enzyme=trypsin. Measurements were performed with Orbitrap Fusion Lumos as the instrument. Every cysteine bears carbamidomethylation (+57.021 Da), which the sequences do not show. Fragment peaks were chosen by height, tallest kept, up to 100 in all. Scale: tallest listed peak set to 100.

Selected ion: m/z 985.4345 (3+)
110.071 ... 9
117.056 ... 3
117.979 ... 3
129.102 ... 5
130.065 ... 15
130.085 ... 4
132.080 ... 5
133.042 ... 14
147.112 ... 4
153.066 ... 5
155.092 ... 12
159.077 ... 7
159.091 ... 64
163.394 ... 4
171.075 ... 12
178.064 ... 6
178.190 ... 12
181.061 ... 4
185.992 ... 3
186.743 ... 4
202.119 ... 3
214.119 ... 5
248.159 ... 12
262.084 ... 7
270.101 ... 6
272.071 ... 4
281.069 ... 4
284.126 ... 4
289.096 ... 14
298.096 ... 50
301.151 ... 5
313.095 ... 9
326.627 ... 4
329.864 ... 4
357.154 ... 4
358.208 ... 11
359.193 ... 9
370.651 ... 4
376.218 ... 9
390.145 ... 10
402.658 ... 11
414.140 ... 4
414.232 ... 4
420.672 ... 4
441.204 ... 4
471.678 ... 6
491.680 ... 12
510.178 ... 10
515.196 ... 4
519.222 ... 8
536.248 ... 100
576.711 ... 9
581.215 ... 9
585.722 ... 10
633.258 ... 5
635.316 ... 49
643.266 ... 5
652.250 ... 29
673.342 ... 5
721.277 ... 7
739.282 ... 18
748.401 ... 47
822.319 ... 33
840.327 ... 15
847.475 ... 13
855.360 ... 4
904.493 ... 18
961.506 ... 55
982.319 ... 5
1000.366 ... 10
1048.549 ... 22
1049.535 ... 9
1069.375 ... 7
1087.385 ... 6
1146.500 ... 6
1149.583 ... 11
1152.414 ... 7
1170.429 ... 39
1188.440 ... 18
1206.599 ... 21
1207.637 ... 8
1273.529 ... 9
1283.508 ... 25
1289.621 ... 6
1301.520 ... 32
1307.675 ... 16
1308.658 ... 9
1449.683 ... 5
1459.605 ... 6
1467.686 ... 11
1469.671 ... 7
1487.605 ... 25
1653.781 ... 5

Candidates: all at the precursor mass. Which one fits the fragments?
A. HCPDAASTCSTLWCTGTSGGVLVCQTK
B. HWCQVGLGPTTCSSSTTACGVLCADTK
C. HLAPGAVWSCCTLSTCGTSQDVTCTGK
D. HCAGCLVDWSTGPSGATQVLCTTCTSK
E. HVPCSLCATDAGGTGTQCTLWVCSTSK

It's A: HCPDAASTCSTLWCTGTSGGVLVCQTK. The counts of b and y ions that match are 28 for A, 3 for B, 1 for C, 2 for D and 1 for E.

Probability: 99%
Interpreted peaks:
| m/z | ion |
|---|---|
| 147.112 | y1 +K |
| 248.159 | y2 +T |
| 376.218 | y3 +Q |
| 536.248 | y4 +C |
| 635.316 | y5 +V |
| 748.401 | y6 +L |
| 847.475 | y7 +V |
| 904.493 | y8 +G |
| 961.506 | y9 +G |
| 1048.549 | y10 +S |
| 1149.583 | y11 +T |
| 1206.599 | y12 +G |
| 1307.675 | y13 +T |
| 1467.686 | y14 +C |
| 1653.781 | y15 +W |
| 298.096 | b2 +HC |
| 510.178 | b4 +PD |
| 581.215 | b5 +A |
| 652.250 | b6 +A |
| 326.627 | b6^2+ |
| 739.282 | b7 +S |
| 840.327 | b8 +T |
| 420.672 | b8^2+ |
| 1000.366 | b9 +C |
| 1087.385 | b10 +S |
| 1188.440 | b11 +T |
| 1301.520 | b12 +L |
| 1487.605 | b13 +W |
| 129.102 | y1-H2O |
| 130.085 | y1-NH3 |
| 358.208 | y3-H2O |
| 359.193 | y3-NH3 |
| 519.222 | y4-NH3 |
| 1449.683 | y14-H2O |
| 721.277 | b7-H2O |
| 822.319 | b8-H2O |
| 491.680 | b9-H2O^2+ |
| 1069.375 | b10-H2O |
| 1170.429 | b11-H2O |
| 585.722 | b11-H2O^2+ |
| 1283.508 | b12-H2O |
| 270.101 | a2 |
| 1273.529 | a12 |
| 1459.605 | a13 |
| 159.077 | int AS |
| 214.119 | int GGV |
| 262.084 | int TC |
| 284.126 | int PDA |
| 289.096 | int CQ |
| 301.151 | int SGGV |
| 390.145 | int CQT |
| 110.071 | imm H |
| 133.042 | imm C(cam) |
| 159.091 | imm W |